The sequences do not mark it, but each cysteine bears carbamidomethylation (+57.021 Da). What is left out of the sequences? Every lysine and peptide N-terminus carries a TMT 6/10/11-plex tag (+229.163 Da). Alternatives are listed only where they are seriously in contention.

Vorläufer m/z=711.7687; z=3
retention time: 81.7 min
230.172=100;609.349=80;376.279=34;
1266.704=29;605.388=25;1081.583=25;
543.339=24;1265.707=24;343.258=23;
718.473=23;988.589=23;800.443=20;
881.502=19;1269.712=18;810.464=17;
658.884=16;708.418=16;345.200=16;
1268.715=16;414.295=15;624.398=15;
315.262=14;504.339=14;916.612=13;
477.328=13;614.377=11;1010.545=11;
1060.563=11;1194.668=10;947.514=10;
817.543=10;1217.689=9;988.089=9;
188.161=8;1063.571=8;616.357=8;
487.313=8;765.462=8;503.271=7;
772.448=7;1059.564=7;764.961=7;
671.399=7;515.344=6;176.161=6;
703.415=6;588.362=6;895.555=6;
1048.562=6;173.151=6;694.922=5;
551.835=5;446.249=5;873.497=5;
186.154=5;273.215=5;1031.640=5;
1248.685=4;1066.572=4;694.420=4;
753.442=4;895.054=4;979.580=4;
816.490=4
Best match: DTGLKEDVVLTQK
Conf.: near certain, 99%
Mods: only the fixed ones | Theoretical neutral mass: 2132.2661 Da | Precursor mass error: +8.5 ppm | Share of listed intensity explained: 48% | Bond coverage: 12 of 12 | Protein: Ferredoxin (Dhaf_3310, B8G2H8)
Peak identities: 230.17 whole tag; 609.35 b7++; 376.28 y1; 605.39 y3; 718.47 y4; 658.88 b8++; 708.42 b9++; 345.20 b1; 504.34 y2; 916.61 y6; 817.54 y5; 1217.69 b7; 616.36 b4; 487.31 b5++; 765.46 b10++ isotope; 503.27 b3; 764.96 b10++; 588.36 y3-NH3; 895.56 y12++ isotope; 551.84 b6++; 446.25 b2; 1031.64 y7; 895.05 y12++
Probable second peptide in the scan: LAEAGEFTK (2+), giving 414.30 b2; 477.33 y2; 543.34 b3; 614.38 b4; 624.40 y3; 671.40 b5; 753.44 y4; 800.44 b6; 810.46 y5; 881.50 y6; 947.51 b7; 1010.55 y7; 1048.56 b8; 1081.58 y8

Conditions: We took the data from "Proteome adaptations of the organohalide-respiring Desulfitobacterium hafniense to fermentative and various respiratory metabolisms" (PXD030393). The sample was taken from Desulfitobacterium hafniense DCB-2. Recorded for this sample: strain: DCB-2; material: cells; extract: OFF-Gel peptide fraction; fraction: 02. Protein digestion was performed with trypsin. Spectra were recorded on Orbitrap Fusion Lumos using HCD fragmentation.